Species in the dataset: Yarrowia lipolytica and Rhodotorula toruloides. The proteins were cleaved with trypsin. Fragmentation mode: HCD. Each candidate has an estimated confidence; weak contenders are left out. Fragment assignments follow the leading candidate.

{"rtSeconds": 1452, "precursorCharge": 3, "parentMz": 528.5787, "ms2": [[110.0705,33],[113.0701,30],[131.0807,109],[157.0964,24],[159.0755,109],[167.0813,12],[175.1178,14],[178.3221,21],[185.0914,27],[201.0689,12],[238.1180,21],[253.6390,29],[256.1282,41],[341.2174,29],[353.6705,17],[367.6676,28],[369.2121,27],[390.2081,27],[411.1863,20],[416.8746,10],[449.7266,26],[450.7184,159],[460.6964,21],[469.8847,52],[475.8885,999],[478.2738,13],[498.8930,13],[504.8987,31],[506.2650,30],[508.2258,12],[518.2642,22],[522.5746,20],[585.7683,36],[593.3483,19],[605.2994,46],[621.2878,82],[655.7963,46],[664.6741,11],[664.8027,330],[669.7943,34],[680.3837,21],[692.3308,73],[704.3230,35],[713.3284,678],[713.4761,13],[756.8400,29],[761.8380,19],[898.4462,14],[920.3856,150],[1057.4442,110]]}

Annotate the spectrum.
Imm-H 110.07 | a2 131.08 | internal SP-CO 157.10 | b2 159.08 | internal SP-H2O 167.08 | y1 175.12 | internal SP 185.09 | b3-H2O 238.12 | b3 256.13 | internal PSAI 369.21 | y3 390.21 | y7^2 460.70 | y12^3 475.89 | y13^3 504.90 | y4 518.26 | precursor-H2O^3 522.57 | y9^2 585.77 | y5 605.30 | y10^2 621.29 | y11-H2O^2 655.80 | y11^2 664.80 | y6 692.33 | y12-H2O^2 704.32 | y12^2 713.33 | y13^2 756.84 | y7 920.39 | y8 1057.44

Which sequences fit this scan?
- ASPSAIHC(+125.05)SSQQSR [99%]